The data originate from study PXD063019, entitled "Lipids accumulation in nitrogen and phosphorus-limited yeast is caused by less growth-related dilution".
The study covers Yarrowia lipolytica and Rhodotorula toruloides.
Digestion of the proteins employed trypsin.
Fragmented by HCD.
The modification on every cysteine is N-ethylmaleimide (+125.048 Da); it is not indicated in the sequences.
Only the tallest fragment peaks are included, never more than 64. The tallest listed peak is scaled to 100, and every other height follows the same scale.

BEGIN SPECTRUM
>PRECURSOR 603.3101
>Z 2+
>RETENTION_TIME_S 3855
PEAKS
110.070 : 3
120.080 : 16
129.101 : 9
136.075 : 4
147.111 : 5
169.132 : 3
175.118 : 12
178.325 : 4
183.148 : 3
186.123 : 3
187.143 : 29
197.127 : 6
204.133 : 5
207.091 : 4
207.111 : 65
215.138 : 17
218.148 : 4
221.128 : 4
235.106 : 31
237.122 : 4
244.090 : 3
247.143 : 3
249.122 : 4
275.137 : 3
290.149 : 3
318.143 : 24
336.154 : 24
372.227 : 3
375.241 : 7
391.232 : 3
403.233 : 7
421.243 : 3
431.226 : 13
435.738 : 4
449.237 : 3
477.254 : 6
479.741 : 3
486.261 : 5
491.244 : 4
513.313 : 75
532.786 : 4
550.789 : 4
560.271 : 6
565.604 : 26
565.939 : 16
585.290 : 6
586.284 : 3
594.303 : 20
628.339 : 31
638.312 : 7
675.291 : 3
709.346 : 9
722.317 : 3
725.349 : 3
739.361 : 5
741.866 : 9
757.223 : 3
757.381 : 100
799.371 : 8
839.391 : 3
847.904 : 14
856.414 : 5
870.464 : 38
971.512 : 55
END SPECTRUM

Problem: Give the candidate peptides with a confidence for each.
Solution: SFTIEDPLQR
ID confidence: 0.99

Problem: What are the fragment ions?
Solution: 757.381 y6; 513.313 y4; 207.111 a2; 971.512 y8; 870.464 y7; 628.339 y5; 235.106 b2; 187.143 int TI-CO; 318.143 b3-H2O; 336.154 b3; 594.303 prec-H2O²⁺; 215.138 int TI; 120.080 imm. F; 431.226 b4-H2O; 175.118 y1; 560.271 b5-H2O; 477.254 y8-H2O²⁺; 197.127 int TI-H2O; 486.261 y8²⁺; 491.244 int FTIE; 221.128 int FT-CO; 550.789 y9-H2O²⁺; 435.738 y7²⁺; 249.122 int FT; 675.291 b6-H2O; 421.243 a4; 449.237 b4

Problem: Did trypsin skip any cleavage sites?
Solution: Count: 0.

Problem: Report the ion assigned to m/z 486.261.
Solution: The m/z 486.261 peak is y8²⁺, meaning the last 8 residues (TIEDPLQR), charge 2+.

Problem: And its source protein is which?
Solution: Mitochondrial import inner membrane translocase subunit TIM22 (RHTO0S_10e04434g, A0A061B541, Rhodotorula toruloides), residues 78 to 87 (shared; other genes: 2).

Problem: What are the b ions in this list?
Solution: b2, b3 and b4.